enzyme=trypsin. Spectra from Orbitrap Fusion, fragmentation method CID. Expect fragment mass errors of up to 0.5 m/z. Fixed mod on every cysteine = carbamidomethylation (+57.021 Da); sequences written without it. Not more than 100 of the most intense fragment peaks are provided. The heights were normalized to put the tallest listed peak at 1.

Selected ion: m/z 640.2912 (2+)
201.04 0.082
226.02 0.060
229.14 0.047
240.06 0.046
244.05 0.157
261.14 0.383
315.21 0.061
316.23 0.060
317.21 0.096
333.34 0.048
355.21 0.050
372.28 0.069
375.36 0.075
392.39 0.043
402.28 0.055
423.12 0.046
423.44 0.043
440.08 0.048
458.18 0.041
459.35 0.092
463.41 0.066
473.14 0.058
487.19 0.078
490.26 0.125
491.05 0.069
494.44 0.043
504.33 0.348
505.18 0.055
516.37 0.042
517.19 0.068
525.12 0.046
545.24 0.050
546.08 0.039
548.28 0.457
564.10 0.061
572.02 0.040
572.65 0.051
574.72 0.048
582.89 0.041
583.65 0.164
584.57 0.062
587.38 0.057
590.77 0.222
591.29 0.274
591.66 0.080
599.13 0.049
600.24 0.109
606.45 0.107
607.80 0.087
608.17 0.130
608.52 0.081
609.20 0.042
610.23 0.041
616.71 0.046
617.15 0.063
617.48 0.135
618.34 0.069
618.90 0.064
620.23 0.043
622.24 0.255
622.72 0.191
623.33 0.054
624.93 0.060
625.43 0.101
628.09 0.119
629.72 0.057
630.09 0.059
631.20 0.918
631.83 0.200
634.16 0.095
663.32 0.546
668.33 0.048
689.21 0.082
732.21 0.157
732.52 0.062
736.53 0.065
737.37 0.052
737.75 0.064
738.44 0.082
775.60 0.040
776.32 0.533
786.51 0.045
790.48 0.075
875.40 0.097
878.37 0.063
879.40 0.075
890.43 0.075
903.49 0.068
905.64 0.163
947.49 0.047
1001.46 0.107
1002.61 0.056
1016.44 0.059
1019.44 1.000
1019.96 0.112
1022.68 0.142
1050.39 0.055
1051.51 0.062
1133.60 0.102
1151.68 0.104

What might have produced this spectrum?
1) LM(+15.99)NEIDGTENK, secure

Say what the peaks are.
261.14 [y2 or b2] | 372.28 [y3-H2O] | 487.19 [b4-NH3] | 504.33 [b4] | 505.18 [b4 13C] | 548.28 [y5] | 600.24 [b5-NH3] | 631.20 [p-H2O(2+)] | 663.32 [y6] | 732.21 [b6] | 776.32 [y7] | 890.43 [b8] | 1001.46 [b9-H2O or y9-H2O] | 1019.44 [y9] | 1133.60 [b10]

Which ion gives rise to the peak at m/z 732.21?
Ion b6 is the peak at m/z 732.21: the first 6 residues (LMNEID), charge 1+.

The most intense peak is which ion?
Identity of m/z 1019.44: y9 - the last 9 residues (NEIDGTENK), charge 1+.

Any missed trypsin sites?
None were missed.